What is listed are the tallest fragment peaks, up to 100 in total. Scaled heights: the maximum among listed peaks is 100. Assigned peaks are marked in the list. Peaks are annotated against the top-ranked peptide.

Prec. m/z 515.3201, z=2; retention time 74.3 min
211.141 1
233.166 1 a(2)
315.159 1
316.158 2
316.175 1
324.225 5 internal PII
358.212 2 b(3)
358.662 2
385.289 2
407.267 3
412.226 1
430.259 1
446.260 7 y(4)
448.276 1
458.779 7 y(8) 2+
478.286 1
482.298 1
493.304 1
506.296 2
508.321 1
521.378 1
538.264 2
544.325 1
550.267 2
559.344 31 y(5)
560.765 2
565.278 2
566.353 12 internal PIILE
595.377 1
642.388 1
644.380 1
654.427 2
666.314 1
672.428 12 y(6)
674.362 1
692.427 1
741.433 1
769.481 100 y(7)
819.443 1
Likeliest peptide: LFPIILEGK (99%)
Modifications: none
Molecular formula: C51H84N10O12
Calculated monoisotopic mass: 1028.6270 Da
Precursor mass error: -1.3 ppm
Matched intensity: 80%
Bond coverage: 5 of 8
Precursor neutral mass: 1028.626 Da
Stretches of unproven order: L6-K9

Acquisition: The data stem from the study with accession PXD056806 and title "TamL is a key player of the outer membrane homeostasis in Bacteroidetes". The sample derives from Flavobacterium johnsoniae. Experimental condition: medium: CYE medium. The protein sample was treated with trypsin for digestion. MS instrument: timsTOF Pro.